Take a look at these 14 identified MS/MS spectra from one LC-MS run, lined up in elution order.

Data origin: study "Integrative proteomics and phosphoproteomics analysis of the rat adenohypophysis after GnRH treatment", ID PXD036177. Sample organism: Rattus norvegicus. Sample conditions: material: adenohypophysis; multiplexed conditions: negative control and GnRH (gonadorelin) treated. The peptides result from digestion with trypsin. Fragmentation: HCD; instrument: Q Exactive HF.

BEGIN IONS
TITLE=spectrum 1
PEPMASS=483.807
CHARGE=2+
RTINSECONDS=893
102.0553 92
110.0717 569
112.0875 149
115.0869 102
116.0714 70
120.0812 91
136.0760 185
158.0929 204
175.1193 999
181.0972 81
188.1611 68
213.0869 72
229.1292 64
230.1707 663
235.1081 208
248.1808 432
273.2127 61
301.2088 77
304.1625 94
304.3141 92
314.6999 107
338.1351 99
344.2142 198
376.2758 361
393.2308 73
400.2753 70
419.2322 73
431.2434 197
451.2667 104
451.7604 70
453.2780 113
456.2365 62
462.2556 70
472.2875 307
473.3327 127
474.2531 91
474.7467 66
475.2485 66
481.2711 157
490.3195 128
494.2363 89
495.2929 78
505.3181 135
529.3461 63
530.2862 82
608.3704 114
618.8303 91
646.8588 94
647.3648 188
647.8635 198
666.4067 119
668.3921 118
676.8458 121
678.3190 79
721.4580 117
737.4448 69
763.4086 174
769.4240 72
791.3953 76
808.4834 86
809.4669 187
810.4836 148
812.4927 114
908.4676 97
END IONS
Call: (tmt)-AHGILAR
Estimated confidence: firm
Chemical formula: C40[13C]4H76N13[15N]O10 | Source protein: Atf1 protein (Atf1, Q3KR79) | Species: Rattus norvegicus | Measured neutral mass: 965.599 Da | Residues the ladder does not order: none
Peak assignments: 110.0717: imm H | 112.0875: imm R-NH3 | 158.0929: y(1)-NH3 | 175.1193: y(1) | 229.1292: y(2)-NH3 | 230.1707: tag ion | 273.2127: a(1) | 301.2088: b(1) | 495.2929: b(3) | 529.3461: y(5) | 608.3704: b(4) | 666.4067: y(6) | 721.4580: b(5)

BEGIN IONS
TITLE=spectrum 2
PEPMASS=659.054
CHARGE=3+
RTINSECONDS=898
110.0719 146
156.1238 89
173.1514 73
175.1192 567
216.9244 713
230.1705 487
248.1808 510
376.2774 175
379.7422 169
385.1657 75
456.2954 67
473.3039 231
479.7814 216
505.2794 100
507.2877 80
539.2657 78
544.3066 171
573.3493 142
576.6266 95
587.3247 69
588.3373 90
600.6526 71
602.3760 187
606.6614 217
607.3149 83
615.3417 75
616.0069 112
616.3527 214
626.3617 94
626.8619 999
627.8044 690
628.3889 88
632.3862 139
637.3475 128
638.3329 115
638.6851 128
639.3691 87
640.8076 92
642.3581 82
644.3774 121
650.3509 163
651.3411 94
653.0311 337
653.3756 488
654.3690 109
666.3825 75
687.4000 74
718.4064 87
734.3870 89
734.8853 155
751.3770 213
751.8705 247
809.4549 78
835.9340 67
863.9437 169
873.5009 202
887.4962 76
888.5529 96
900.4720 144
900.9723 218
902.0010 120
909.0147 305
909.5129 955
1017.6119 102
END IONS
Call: (tmt)-TAK(tmt)EEAERPEK(tmt)
Estimated confidence: good
Chemical formula: C77[13C]12H150N19[15N]3O27 | Source protein: Glucosidase 2 subunit beta (Prkcsh, F7EM53) | Species: Rattus norvegicus | Measured neutral mass: 1974.140 Da | Residues the ladder does not order: T1-E4, A6-E7, P9-E10
Peak assignments: 230.1705: tag ion | 376.2774: y(1) | 379.7422: y(4)++ | 479.7814: y(6)++ | 544.3066: y(7)++ | 602.3760: y(3) | 653.3756: precursor-NH3+++ | 687.4000: b(8)++ | 888.5529: b(4) | 1017.6119: b(5)

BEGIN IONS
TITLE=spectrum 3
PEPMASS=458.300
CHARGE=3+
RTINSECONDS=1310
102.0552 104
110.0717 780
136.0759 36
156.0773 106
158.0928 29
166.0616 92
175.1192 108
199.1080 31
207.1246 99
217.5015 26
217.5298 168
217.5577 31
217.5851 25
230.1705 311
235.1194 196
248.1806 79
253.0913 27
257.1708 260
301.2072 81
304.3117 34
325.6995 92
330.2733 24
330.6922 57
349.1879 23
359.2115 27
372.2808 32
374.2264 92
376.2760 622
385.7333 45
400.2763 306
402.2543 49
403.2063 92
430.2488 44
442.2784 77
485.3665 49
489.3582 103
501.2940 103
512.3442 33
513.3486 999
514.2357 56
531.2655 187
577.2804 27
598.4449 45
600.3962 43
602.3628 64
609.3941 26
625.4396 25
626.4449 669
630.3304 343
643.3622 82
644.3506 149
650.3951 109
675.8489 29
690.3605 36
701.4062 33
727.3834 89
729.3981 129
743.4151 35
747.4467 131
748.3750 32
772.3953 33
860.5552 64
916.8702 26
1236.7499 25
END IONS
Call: (tmt)-AVLIPHHK(tmt)
Estimated confidence: firm
Chemical formula: C59[13C]8H111N15[15N]2O13 | Source protein: SEC23-interacting protein (Sec23ip, A6IA18) | Species: Rattus norvegicus | Measured neutral mass: 1371.878 Da | Residues the ladder does not order: none
Peak assignments: 110.0717: imm H | 207.1246: internal PH-CO | 230.1705: tag ion | 235.1194: internal PH | 257.1708: y(2)++ | 301.2072: b(1) | 325.6995: y(3)++ | 372.2808: a(2) | 374.2264: y(4)++ | 376.2760: y(1) | 400.2763: b(2) | 485.3665: a(3) | 598.4449: a(4) | 626.4449: b(4) | 650.3951: y(3) | 747.4467: y(4) | 860.5552: b(6)

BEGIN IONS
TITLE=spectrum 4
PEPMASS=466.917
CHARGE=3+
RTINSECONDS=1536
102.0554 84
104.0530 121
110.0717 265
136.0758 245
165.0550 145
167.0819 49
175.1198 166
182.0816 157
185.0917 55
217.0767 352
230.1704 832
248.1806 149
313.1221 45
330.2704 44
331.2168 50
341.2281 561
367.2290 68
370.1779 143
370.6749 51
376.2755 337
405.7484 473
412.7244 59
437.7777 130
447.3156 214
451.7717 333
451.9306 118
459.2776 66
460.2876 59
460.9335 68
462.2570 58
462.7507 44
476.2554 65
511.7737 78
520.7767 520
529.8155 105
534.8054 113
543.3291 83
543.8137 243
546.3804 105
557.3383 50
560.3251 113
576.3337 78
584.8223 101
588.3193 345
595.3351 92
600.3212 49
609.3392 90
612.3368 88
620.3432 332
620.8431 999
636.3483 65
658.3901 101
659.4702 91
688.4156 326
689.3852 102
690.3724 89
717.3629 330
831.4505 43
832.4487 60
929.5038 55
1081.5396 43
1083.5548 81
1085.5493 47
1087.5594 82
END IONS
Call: (tmt)-GEEK(tmt)PSMY
Estimated confidence: good
Chemical formula: C56[13C]8H101N11[15N]2O19S | Measured neutral mass: 1397.729 Da | Residues the ladder does not order: G1-K4, P5-S6
Peak assignments: 102.0554: imm E | 104.0530: imm M | 136.0758: imm Y | 182.0816: y(1) | 230.1704: tag ion | 313.1221: y(2) | 451.7717: b(4)++ | 534.8054: b(6)-H2O++ | 543.8137: b(6)++ | 609.3392: b(7)++

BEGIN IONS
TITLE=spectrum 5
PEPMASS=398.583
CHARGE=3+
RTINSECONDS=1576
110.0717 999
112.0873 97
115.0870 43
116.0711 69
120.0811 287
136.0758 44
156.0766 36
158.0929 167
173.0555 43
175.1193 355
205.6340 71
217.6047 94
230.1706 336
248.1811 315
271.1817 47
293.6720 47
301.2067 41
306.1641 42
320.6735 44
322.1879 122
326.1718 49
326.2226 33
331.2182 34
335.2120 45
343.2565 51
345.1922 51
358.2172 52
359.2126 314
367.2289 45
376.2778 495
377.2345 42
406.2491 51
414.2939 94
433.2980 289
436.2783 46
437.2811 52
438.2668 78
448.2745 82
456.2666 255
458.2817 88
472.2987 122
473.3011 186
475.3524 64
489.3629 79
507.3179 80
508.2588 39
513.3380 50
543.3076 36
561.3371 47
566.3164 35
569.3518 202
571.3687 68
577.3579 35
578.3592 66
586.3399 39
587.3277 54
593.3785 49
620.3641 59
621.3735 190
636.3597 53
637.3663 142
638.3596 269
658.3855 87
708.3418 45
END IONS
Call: (tmt)-ALM(ox)TVGK(tmt)
Estimated confidence: good
Chemical formula: C47[13C]8H98N10[15N]2O14S | Measured neutral mass: 1192.727 Da | Residues the ladder does not order: T4-V5
Peak assignments: 230.1706: tag ion | 301.2067: b(1) | 376.2778: y(1) | 414.2939: b(2) | 433.2980: y(2) | 438.2668: y(6)-H2O++ | 543.3076: b(3)-H2O | 561.3371: b(3)

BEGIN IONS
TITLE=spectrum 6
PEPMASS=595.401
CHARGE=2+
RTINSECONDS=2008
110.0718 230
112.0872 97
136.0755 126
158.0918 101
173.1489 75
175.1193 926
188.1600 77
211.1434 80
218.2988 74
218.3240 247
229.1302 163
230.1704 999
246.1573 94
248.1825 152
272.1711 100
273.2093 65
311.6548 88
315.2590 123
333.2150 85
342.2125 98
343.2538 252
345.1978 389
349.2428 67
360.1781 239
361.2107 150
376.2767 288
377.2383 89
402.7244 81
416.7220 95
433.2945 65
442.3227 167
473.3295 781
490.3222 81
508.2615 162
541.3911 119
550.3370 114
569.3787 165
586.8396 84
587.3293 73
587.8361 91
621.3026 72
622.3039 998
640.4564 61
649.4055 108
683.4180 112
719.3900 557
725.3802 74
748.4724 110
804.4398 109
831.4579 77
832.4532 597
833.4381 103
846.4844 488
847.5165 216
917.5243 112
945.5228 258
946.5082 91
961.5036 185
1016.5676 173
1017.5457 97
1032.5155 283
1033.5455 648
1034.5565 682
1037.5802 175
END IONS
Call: (tmt)-IVVVSSK(tmt)
Estimated confidence: good
Chemical formula: C49[13C]8H102N10[15N]2O14 | Source protein: Retinol dehydrogenase 14 (Rdh14, A6HAN7) | Species: Rattus norvegicus | Measured neutral mass: 1188.787 Da | Residues the ladder does not order: none
Peak assignments: 230.1704: tag ion | 315.2590: a(1) | 343.2538: b(1) | 376.2767: y(1) | 442.3227: b(2) | 541.3911: b(3) | 550.3370: y(3) | 640.4564: b(4) | 649.4055: y(4) | 748.4724: y(5)
Looks chimeric with: (tmt)-DYNPLLAR (2+, m/z 595.84): 175.1193: y(1) | 246.1573: y(2) | 508.2615: b(2) | 569.3787: y(5) | 622.3039: b(3) | 683.4180: y(6) | 846.4844: y(7) | 945.5228: b(6)

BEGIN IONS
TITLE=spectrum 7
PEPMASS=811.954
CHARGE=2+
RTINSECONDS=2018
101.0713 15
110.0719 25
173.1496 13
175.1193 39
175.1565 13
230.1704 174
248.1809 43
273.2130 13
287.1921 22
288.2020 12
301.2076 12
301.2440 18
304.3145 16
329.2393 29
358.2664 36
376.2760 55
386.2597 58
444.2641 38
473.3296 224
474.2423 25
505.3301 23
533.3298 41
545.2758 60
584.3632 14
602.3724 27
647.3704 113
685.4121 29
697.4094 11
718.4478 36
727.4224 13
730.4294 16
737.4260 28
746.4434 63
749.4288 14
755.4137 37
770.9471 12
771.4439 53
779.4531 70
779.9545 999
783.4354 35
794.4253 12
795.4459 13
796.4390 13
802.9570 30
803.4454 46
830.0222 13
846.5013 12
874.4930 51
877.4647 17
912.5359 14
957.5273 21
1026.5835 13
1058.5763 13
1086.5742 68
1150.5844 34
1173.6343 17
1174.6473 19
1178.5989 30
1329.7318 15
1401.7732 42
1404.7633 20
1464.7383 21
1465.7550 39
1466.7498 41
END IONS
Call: (tmt)-GVFNVQM(ox)EPK(tmt)
Estimated confidence: firm
Chemical formula: C67[13C]8H121N15[15N]2O20S | Source protein: Eukaryotic translation initiation factor 2 subunit 1 (Eif2s1, P68101) | Species: Rattus norvegicus | Measured neutral mass: 1621.893 Da | Residues the ladder does not order: none
Peak assignments: 101.0713: imm Q | 230.1704: tag ion | 287.1921: b(1) | 358.2664: a(2) | 376.2760: y(1) | 386.2597: b(2) | 473.3296: y(2) | 505.3301: a(3) | 533.3298: b(3) | 584.3632: y(3)-H2O | 602.3724: y(3) | 647.3704: b(4) | 685.4121: y(4)-CH4SO | 718.4478: a(5) | 746.4434: b(5) | 779.9545: precursor-CH4SO++ | 802.9570: precursor-H2O++ | 803.4454: precursor-NH3++ | 846.5013: a(6) | 874.4930: b(6) | 877.4647: y(5) | 912.5359: y(6)-CH4SO | 1026.5835: y(7)-CH4SO | 1086.5742: b(8)-CH4SO | 1150.5844: b(8)

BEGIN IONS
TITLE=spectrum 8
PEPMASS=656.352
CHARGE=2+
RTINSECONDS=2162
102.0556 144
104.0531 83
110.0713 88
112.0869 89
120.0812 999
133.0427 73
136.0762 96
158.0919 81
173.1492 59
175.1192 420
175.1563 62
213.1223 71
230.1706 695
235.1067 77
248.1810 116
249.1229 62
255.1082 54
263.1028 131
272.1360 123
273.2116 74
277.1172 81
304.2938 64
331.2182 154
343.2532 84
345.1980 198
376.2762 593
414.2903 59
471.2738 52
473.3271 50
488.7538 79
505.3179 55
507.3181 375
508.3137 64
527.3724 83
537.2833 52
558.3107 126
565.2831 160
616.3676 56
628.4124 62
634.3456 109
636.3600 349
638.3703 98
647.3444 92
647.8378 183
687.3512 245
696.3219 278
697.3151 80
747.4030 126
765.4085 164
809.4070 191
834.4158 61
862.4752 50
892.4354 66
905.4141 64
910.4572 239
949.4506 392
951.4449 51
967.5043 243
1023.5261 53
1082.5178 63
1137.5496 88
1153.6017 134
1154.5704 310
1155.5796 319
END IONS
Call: (tmt)-DGYMLTLNR
Estimated confidence: firm
Chemical formula: C54[13C]4H95N14[15N]O17S | Source protein: Fetuin-B (Fetub, Q9QX79) | Species: Rattus norvegicus | Measured neutral mass: 1310.689 Da | Residues the ladder does not order: G2-Y3, L7-N8
Peak assignments: 104.0531: imm M | 112.0869: imm R-NH3 | 136.0762: imm Y | 158.0919: y(1)-NH3 | 175.1192: y(1) | 230.1706: tag ion | 272.1360: y(2)-NH3 | 345.1980: b(1) | 537.2833: a(3) | 565.2831: b(3) | 647.3444: precursor-H2O++ | 647.8378: precursor-NH3++ | 696.3219: b(4) | 809.4070: b(5) | 910.4572: b(6) | 967.5043: y(8)

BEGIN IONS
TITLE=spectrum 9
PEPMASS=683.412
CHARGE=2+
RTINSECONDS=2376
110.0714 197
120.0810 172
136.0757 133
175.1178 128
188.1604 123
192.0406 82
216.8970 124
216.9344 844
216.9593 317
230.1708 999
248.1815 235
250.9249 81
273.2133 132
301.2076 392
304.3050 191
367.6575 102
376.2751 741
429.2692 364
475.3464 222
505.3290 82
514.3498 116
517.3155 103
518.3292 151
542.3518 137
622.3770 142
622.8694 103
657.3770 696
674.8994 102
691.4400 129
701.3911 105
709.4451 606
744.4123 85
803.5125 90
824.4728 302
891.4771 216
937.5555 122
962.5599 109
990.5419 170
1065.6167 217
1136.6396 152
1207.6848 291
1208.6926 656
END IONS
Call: (tmt)-AQLDSFVK(tmt)
Estimated confidence: firm
Chemical formula: C57[13C]8H106N12[15N]2O17 | Source protein: Golgin B1 (Golgb1, G3V6A8) | Species: Rattus norvegicus | Measured neutral mass: 1364.809 Da | Residues the ladder does not order: none
Peak assignments: 120.0810: imm F | 230.1708: tag ion | 273.2133: a(1) | 301.2076: b(1) | 376.2751: y(1) | 429.2692: b(2) | 475.3464: y(2) | 514.3498: a(3) | 542.3518: b(3) | 657.3770: b(4) | 674.8994: precursor-NH3++ | 691.4400: y(4)-H2O | 709.4451: y(4) | 744.4123: b(5) | 824.4728: y(5) | 891.4771: b(6) | 937.5555: y(6) | 990.5419: b(7) | 1065.6167: y(7)

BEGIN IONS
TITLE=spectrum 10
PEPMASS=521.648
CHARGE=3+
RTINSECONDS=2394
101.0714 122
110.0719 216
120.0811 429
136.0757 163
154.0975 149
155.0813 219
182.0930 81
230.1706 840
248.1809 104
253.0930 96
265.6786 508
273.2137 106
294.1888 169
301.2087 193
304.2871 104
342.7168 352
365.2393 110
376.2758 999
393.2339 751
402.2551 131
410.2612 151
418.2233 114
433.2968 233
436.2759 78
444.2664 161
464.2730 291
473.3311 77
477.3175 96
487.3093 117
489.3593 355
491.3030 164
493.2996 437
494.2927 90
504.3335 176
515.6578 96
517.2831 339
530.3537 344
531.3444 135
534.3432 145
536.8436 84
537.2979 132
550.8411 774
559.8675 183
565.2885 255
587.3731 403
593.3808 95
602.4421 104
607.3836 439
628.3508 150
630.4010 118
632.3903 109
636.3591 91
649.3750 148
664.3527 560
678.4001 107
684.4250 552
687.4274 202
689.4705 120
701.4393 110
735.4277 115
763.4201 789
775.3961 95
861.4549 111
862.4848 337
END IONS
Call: (tmt)-ATPEM(ox)VSLLK(tmt)
Estimated confidence: good
Chemical formula: C64[13C]8H125N13[15N]2O20S | Source protein: Glutaryl-CoA dehydrogenase, mitochondrial (Gcdh, A6IY64) | Species: Rattus norvegicus | Measured neutral mass: 1561.922 Da | Residues the ladder does not order: P3-E4
Peak assignments: 230.1706: tag ion | 273.2137: a(1) | 301.2087: b(1) | 376.2758: y(1) | 402.2551: b(2) | 489.3593: y(2) | 602.4421: y(3) | 628.3508: b(4) | 689.4705: y(4) | 775.3961: b(5)

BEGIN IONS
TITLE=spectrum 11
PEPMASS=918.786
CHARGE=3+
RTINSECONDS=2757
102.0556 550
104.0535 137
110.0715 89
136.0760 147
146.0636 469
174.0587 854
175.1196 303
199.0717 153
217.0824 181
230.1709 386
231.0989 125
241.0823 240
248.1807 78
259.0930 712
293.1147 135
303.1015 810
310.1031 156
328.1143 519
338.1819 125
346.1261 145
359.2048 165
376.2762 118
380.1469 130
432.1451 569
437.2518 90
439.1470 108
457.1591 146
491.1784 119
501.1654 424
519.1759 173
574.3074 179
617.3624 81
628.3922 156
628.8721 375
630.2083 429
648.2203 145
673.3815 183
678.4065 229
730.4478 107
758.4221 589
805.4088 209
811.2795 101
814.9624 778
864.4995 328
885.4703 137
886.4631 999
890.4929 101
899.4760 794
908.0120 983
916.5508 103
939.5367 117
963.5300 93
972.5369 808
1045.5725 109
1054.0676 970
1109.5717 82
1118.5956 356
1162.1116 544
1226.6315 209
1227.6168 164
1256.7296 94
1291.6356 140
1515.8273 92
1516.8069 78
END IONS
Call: (ac)-MEESEYESVLC(cam)VK(tmt)PEVHVYR
Estimated confidence: firm
Chemical formula: C118[13C]4H189N28[15N]O39S2 | Source protein: Adaptin ear-binding coat-associated protein 2 (Necap2, Q6P756) | Species: Rattus norvegicus | Measured neutral mass: 2753.336 Da | Residues the ladder does not order: P14-E15
Peak assignments: 102.0556: imm E | 104.0535: imm M | 110.0715: imm H | 136.0760: imm Y | 146.0636: a(1) | 174.0587: b(1) | 175.1196: y(1) | 199.0717: internal ES-H2O | 217.0824: internal ES | 230.1709: tag ion | 231.0989: internal EE-CO | 241.0823: internal EE-H2O | 259.0930: internal EE | 293.1147: internal EY | 303.1015: b(2) | 328.1143: internal EES-H2O | 338.1819: y(2) | 346.1261: internal EES | 380.1469: internal SEY | 432.1451: b(3) | 437.2518: y(3) | 491.1784: a(4) | 501.1654: b(4)-H2O | 519.1759: b(4) | 574.3074: y(4) | 617.3624: internal C(cam)VK(tmt) | 628.8721: y(8)++ | 630.2083: b(5)-H2O | 648.2203: b(5) | 673.3815: y(5) | 678.4065: y(9)++ | 730.4478: internal LC(cam)VK(tmt) | 758.4221: y(10)++ | 811.2795: b(6) | 814.9624: y(11)++ | 864.4995: y(12)++ | 899.4760: y(7) | 908.0120: y(13)++ | 963.5300: y(14)-H2O++ | 972.5369: y(14)++ | 1054.0676: y(15)++ | 1118.5956: y(16)++ | 1162.1116: y(17)++ | 1226.6315: y(18)++ | 1256.7296: y(8) | 1515.8273: y(10)

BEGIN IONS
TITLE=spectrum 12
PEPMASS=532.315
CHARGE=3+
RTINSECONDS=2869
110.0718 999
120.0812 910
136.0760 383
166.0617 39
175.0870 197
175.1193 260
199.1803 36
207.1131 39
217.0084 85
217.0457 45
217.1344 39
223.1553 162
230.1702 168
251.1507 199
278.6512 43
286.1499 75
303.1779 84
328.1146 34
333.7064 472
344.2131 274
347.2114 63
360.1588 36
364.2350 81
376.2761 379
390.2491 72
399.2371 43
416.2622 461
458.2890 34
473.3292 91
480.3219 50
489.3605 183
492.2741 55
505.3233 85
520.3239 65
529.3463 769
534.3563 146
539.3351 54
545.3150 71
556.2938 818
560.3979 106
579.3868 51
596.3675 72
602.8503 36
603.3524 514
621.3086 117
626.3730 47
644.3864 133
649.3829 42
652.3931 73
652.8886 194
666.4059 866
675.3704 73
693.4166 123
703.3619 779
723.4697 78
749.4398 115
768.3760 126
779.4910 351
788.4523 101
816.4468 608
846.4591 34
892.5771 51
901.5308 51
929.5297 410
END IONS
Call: (tmt)-NPDFLLHIIQR
Estimated confidence: firm
Chemical formula: C71[13C]4H120N19[15N]O18 | Measured neutral mass: 1593.923 Da | Residues the ladder does not order: P2-D3
Peak assignments: 110.0718: imm H | 120.0812: imm F | 175.1193: y(1) | 223.1553: internal LH-CO | 230.1702: tag ion | 251.1507: internal LH | 286.1499: y(2)-NH3 | 303.1779: y(2) | 333.7064: y(5)++ | 344.2131: b(1) | 360.1588: internal PDF | 364.2350: internal LLH | 390.2491: y(6)++ | 399.2371: y(3)-NH3 | 416.2622: y(3) | 520.3239: y(8)++ | 529.3463: y(4) | 556.2938: b(3) | 649.3829: y(5)-NH3 | 666.4059: y(5) | 675.3704: a(4) | 703.3619: b(4) | 779.4910: y(6) | 788.4523: a(5) | 816.4468: b(5) | 892.5771: y(7) | 901.5308: a(6) | 929.5297: b(6)

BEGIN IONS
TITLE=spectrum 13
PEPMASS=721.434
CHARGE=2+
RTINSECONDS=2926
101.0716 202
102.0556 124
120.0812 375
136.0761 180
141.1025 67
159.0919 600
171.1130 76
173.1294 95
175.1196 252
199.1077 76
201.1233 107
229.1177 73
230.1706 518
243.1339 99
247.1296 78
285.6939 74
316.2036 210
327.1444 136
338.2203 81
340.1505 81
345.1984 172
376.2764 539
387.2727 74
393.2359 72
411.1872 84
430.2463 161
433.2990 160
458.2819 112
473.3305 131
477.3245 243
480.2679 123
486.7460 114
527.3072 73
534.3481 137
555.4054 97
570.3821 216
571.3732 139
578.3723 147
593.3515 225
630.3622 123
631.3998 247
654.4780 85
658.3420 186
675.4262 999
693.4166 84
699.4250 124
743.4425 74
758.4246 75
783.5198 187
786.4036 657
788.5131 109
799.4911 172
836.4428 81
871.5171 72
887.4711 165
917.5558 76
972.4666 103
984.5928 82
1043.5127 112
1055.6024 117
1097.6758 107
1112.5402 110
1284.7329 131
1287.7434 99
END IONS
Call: (tmt)-DLLQLGGELVR
Estimated confidence: good
Chemical formula: C61[13C]4H113N16[15N]O19 | Source protein: Ciliary rootlet coiled-coil, rootletin (Crocc, A0A8I5ZN13) | Species: Rattus norvegicus | Measured neutral mass: 1440.853 Da | Residues the ladder does not order: G6-E8, L9-V10
Peak assignments: 101.0716: imm Q | 102.0556: imm E | 175.1196: y(1) | 230.1706: tag ion | 345.1984: b(1) | 387.2727: y(3) | 458.2819: b(2) | 571.3732: b(3) | 630.3622: y(6) | 699.4250: b(4) | 743.4425: y(7) | 984.5928: y(9) | 1055.6024: b(8) | 1097.6758: y(10)
Looks chimeric with: (tmt)-AEPMQWASLELPTTK(tmt) (3+, m/z 720.73): 376.2764: y(1) | 477.3245: y(2) | 527.3072: b(3) | 578.3723: y(3) | 658.3420: b(4) | 675.4262: y(4) | 786.4036: b(5) | 788.5131: y(5) | 917.5558: y(6)

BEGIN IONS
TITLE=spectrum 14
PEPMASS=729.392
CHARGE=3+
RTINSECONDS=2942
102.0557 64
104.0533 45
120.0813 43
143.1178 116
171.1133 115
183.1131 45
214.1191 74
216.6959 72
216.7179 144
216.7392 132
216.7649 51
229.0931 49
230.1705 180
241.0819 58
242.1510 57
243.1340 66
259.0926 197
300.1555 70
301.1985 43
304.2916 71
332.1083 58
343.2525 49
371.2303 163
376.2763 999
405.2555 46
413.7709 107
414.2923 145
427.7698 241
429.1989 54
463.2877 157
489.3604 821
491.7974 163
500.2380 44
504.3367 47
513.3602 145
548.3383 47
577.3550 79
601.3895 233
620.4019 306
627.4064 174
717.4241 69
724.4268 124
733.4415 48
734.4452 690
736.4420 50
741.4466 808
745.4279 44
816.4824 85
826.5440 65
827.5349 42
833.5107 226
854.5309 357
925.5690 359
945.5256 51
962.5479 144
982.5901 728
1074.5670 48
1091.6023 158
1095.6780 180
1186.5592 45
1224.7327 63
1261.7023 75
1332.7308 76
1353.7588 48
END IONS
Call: (tmt)-SFIFMSEDALTNPQK(tmt)
Estimated confidence: firm
Chemical formula: C93[13C]8H158N20[15N]2O29S | Source protein: ARB2 cotranscriptional regulator A (Arb2a, A0A1W2Q630) | Species: Rattus norvegicus | Measured neutral mass: 2185.154 Da | Residues the ladder does not order: S1-I3, M5-L10, T11-N12
Peak assignments: 102.0557: imm E | 104.0533: imm M | 120.0813: imm F | 230.1705: tag ion | 300.1555: internal DAL | 301.1985: y(3)++ | 332.1083: internal SED | 376.2763: y(1) | 429.1989: internal EDAL | 491.7974: y(7)-H2O++ | 504.3367: y(2) | 577.3550: b(3) | 601.3895: y(3) | 724.4268: b(4) | 816.4824: y(5) | 982.5901: y(7)-H2O
Looks chimeric with: (tmt)-LAVNNIAGIEEVNMIK(tmt) (3+, m/z 729.43): 414.2923: b(2) | 489.3604: y(2) | 513.3602: b(3) | 620.4019: y(3) | 627.4064: b(4) | 734.4452: y(4) | 741.4466: b(5) | 833.5107: y(5) | 854.5309: b(6) | 925.5690: b(7) | 1091.6023: y(7) | 1095.6780: b(9) | 1261.7023: y(9) | 1353.7588: b(11)